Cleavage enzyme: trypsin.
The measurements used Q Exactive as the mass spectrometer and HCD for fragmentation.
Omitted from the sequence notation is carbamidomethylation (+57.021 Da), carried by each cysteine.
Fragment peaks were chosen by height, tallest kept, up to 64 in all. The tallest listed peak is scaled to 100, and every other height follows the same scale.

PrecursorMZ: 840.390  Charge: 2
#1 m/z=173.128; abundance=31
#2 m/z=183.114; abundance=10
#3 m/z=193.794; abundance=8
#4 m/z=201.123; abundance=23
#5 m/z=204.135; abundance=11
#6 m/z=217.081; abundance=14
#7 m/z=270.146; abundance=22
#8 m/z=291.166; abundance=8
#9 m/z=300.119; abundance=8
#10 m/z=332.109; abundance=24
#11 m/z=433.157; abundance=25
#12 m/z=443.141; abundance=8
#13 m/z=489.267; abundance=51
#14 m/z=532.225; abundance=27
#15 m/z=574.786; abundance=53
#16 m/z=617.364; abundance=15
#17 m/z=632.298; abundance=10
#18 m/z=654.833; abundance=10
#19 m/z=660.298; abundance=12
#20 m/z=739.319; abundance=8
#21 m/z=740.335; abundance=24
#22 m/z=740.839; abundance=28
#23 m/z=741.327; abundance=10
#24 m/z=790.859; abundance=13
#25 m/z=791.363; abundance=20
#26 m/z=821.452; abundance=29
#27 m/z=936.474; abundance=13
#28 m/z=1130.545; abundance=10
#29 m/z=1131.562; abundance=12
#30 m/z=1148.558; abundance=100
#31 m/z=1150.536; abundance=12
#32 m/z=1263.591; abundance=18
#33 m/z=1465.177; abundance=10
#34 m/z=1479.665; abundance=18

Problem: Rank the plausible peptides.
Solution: VTSEDPDDGFKPTSGK
ID confidence: 99%
Close rivals: nothing close

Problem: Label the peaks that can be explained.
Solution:
173.128,a2
183.114,b2-H2O
201.123,b2
204.135,y2
217.081,internal SE
270.146,b3-H2O
291.166,y3
332.109,internal SED
433.157,internal TSED
443.141,internal DPDD
489.267,y5
532.225,b5
574.786,y11^2
617.364,y6
632.298,y12^2
660.298,internal PDDGFK
740.335,y14^2
740.839,y14^2+i
790.859,y15^2
791.363,y15^2+i
821.452,y8
936.474,y9
1130.545,y11-H2O
1148.558,y11
1263.591,y12
1479.665,y14

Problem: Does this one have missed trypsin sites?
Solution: None.

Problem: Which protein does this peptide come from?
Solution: Acetyl-CoA carboxylase 1-like isoform X1 (LOC104245666, A0A1U7Y923, Nicotiana sylvestris), residues 491 to 506; the same sequence is also encoded elsewhere (other genes: 5).

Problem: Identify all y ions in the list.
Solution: y2, y3, y5, y6, y8, y9, y11, y12, y14 and y15.